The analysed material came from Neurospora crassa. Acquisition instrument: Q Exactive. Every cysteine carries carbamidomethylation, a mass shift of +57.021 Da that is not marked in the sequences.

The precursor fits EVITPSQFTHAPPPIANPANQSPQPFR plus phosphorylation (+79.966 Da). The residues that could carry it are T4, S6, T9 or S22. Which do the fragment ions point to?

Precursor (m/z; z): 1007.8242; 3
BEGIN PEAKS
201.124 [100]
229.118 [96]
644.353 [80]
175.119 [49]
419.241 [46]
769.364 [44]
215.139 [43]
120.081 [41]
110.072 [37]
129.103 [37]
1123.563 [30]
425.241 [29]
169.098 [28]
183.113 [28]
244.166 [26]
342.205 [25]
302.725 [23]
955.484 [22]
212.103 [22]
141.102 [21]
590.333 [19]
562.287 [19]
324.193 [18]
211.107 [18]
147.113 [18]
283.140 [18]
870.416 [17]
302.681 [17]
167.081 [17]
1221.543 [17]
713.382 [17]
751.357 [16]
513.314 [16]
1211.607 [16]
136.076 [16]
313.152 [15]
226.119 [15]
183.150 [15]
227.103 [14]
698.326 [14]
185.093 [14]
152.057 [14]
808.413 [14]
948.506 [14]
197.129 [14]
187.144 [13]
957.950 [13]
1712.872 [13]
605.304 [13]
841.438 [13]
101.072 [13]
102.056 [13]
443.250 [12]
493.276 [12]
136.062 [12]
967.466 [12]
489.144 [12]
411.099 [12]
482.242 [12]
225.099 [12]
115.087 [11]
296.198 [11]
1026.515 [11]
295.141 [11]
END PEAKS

S22 is the site: EVITPSQFTHAPPPIANPANQS(ph)PQPFR. b11 at 1211.607 and y10 at 1221.543: consistent with S22, not with T9. The modification must be on S22, not on S6, to fit b11 at 1211.607 and y10 at 1221.543. Fits S22, not T4: b4 at 443.250, b11 at 1211.607 and y10 at 1221.543.

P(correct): 99%
Peak assignments:
m/z 201.124: a2
m/z 229.118: b2
m/z 644.353: y5
m/z 175.119: y1
m/z 419.241: y3
m/z 215.139: int IT
m/z 120.081: imm. F
m/z 110.072: imm. H
m/z 425.241: b4-H2O
m/z 169.098: int AP
m/z 342.205: b3
m/z 955.484: y8-H3PO4
m/z 212.103: int NP
m/z 141.102: int AP-CO
m/z 590.333: int PPPIAN
m/z 324.193: b3-H2O
m/z 211.107: b2-H2O
m/z 283.140: int ANP
m/z 167.081: int PS-H2O
m/z 1221.543: y10
m/z 751.357: y13-H2O++
m/z 1211.607: b11
m/z 313.152: int PSQ
m/z 226.119: int PQ
m/z 698.326: int PSQFTH
m/z 185.093: int PS
m/z 197.129: int IT-H2O
m/z 187.144: int IT-CO
m/z 841.438: y7-H3PO4
m/z 101.072: imm. Q
m/z 102.056: a1
m/z 443.250: b4
m/z 493.276: int PPIAN
m/z 1026.515: y9-H3PO4
m/z 295.141: int PSQ-H2O